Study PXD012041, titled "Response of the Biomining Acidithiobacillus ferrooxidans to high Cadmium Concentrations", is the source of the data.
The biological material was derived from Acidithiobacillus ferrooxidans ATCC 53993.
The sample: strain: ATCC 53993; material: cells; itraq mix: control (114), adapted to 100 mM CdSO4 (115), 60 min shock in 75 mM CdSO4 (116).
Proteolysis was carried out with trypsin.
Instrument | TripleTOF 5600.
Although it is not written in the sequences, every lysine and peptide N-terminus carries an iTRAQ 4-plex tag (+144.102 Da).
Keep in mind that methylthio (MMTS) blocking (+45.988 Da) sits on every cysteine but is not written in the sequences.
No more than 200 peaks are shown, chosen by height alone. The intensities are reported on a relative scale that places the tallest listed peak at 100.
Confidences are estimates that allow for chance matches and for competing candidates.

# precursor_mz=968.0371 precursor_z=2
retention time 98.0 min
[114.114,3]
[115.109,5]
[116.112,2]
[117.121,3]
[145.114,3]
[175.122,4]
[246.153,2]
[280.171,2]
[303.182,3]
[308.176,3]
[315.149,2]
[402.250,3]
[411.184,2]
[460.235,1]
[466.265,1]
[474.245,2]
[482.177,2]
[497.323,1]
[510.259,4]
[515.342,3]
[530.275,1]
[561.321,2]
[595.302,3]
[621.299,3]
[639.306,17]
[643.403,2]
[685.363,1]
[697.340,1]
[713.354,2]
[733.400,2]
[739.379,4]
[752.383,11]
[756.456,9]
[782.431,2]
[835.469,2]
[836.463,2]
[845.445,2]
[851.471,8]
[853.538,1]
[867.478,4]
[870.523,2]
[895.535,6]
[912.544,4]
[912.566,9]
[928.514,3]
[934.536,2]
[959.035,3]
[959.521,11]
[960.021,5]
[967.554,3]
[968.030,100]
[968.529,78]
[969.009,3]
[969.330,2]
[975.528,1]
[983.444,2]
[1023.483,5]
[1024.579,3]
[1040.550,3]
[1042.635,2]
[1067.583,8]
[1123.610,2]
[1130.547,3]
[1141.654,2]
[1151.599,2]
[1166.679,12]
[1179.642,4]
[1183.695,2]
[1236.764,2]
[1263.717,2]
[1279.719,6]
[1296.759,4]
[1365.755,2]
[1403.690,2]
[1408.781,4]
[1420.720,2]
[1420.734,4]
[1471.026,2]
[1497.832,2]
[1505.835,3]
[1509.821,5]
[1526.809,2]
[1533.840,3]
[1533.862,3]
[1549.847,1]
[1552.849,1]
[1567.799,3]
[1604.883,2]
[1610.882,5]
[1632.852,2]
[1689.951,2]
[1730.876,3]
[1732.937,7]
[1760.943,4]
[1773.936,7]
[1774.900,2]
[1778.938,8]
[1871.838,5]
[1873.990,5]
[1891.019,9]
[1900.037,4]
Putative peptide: YTTEIVGDRLQLVGAR (prob. 99%)
Error: -5.7 ppm
Bond coverage: 12 of 15
Observed mass: 1934.060 Da
Order not fixed by the main ion series: G7-D8, L10-Q11
Fragment annotation: y1+ = 175.122, y2+ = 246.153, y3+ = 303.182, y4+ = 402.250, y7+ = 756.456, y8+ = 912.566, y11+ = 1183.695, y12+ = 1296.759, b1+ = 308.176, b3+ = 510.259, b4+ = 639.306, b5+ = 752.383, b6+ = 851.471, b11+ = 1420.734, b12+ = 1533.840, b14+ = 1689.951, b15+ = 1760.943, y8-NH3+ = 895.535, y10-NH3+ = 1067.583, y11-NH3+ = 1166.679, y12-NH3+ = 1279.719, y13-NH3+ = 1408.781, y14-NH3+ = 1509.821, y15-NH3+ = 1610.882, b4-H2O+ = 621.299, b14-H2O++ = 836.463, a1+ = 280.171, a12+ = 1505.835, precursor-H2O++ = 959.035, precursor-NH3++ = 959.521, tag reporter = 114.114, tag reporter = 115.109, tag reporter = 116.112, tag reporter = 117.121, precursor-NH3++ M+1 = 960.021